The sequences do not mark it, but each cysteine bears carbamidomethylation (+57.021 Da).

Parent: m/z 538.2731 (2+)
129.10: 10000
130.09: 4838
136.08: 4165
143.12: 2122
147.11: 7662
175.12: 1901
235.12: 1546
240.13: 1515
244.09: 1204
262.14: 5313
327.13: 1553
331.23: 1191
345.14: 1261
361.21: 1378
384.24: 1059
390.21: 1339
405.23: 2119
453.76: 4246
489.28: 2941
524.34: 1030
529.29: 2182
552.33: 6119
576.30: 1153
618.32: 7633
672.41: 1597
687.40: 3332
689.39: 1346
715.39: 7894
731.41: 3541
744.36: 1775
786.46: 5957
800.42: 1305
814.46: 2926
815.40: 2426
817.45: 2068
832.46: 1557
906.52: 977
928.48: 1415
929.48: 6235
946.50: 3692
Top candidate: AGDTIEVQSR (confidence 99%)
Mods: none; Formula: C43H74N14O18; Precursor mass error: +1.0 ppm; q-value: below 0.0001
Peak assignments: 175.12 is y_1+ | 390.21 is y_3+ | 489.28 is y_4+ | 618.32 is y_5+ | 731.41 is y_6+ | 832.46 is y_7+ | 244.09 is b_3+ | 345.14 is b_4+ | 327.13 is b_4-H2O+
Apparently also in the isolation window: RGIGPAYVDK [z=2] - 147.11 is y_1+ | 262.14 is y_2+ | 361.21 is y_3+ | 384.24 is b_4+ | 552.33 is b_6+ | 715.39 is b_7+ | 814.46 is b_8+ | 929.48 is b_9+

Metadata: Source organism: Moorella thermoacetica ATCC 39073. Experimental condition: strain: ATCC 39073. Proteolytic enzyme: trypsin. Spectra from Orbitrap Fusion Lumos, fragmentation method HCD.